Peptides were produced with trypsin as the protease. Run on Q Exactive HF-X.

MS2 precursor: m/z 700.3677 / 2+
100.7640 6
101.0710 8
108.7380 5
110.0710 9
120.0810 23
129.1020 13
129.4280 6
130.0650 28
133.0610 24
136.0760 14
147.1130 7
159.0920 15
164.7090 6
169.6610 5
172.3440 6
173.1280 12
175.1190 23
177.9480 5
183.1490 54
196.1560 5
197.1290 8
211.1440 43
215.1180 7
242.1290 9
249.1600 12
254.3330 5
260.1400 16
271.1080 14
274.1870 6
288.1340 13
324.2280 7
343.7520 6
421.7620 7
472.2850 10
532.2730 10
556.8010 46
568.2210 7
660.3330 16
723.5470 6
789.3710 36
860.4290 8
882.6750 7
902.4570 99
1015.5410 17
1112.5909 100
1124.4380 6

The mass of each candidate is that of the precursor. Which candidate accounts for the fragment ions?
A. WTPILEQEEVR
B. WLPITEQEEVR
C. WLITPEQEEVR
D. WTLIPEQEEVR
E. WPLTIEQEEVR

The answer is A, WTPILEQEEVR. The counts of b and y ions that match are 10 for A, 5 for B, 5 for C, 8 for D and 6 for E.

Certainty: 99%
Peaks accounted for: 175.1190 -> y1; 274.1870 -> y2; 532.2730 -> y4; 660.3330 -> y5; 789.3710 -> y6; 902.4570 -> y7; 1015.5410 -> y8; 1112.5909 -> y9; 556.8010 -> y9(2+); 288.1340 -> b2; 260.1400 -> a2; 183.1490 -> int. PI-CO; 211.1440 -> int. PI; 324.2280 -> int. PIL; 101.0710 -> imm. Q; 159.0920 -> imm. W